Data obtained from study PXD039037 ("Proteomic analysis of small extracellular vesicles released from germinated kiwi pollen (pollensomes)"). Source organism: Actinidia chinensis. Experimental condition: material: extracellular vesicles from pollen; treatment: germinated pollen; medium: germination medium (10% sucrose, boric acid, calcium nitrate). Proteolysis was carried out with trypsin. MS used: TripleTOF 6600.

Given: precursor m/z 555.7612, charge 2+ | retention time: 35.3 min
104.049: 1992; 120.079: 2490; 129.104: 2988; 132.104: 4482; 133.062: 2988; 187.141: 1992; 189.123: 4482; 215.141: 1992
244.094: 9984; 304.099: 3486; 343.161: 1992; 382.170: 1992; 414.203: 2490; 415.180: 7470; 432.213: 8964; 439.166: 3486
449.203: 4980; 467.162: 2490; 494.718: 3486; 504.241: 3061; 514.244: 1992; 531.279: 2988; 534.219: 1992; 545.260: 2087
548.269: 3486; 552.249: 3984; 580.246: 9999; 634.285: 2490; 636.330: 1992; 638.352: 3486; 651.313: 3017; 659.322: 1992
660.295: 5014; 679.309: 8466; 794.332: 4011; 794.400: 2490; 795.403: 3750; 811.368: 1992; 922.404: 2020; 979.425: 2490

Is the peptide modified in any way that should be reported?
Negative.

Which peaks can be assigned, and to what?
580.246 = b5, 244.094 = int(DQ), 432.213 = y4, 679.309 = b6, 415.180 = y4-NH3, 449.203 = int(GDYL), 132.104 = y1, 189.123 = y2, 552.249 = a5, 304.099 = b3, 439.166 = a4, 531.279 = y5, 414.203 = y4-H2O, 467.162 = b4, 979.425 = b9, 922.404 = b8, 343.161 = int(VDQ)

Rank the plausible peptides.
1) MGDYLVDQGL (prob. 99%)

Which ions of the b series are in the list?
b3, b4, b5, b6, b8 and b9.

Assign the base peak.
The peak at m/z 580.246 is the ion b5, which here means the first 5 residues (MGDYL), charge 1+.

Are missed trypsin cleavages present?
The peptide contains none.

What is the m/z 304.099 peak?
The ion at m/z 304.099 is b3, corresponding to the first 3 residues (MGD), charge 1+.